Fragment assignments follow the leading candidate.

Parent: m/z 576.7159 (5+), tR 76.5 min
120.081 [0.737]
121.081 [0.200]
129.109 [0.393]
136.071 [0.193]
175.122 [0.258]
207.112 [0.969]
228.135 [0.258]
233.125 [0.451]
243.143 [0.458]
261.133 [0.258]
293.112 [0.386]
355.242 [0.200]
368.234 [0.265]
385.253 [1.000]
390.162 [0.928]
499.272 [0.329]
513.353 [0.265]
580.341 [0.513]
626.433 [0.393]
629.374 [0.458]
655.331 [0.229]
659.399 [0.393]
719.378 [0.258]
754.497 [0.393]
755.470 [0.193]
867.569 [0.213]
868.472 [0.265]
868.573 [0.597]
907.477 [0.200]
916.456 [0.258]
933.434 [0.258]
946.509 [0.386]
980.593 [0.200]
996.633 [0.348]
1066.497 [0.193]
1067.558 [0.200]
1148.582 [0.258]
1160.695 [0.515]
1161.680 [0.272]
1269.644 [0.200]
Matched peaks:
mz,ion
120.081,imm(F)
207.112,a2
368.234,y3-NH3
385.253,y3
390.162,int. EPY
513.353,y4
580.341,y9++
626.433,y5
719.378,b6
754.497,y6
867.569,y7
946.509,b8
996.633,y8
Rank 1: SFTINRVQSSFNLEPYEIQIKPLR (0.90)
PTMs: none
Calculated mass: 2878.5341 Da
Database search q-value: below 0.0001
From protein: Wu:fk65c09 (A0A8C1LME1)
Position in protein: 161-184
Order taken from the database: S1-R6, V7-Q8, S9-P15, P22-R24

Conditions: The analysed material came from Cyprinus carpio. Recorded for this sample: material: skin mucus; treatment: non-exposed control; group: non-exposed control. The protease used was trypsin. Instrument: TripleTOF 5600.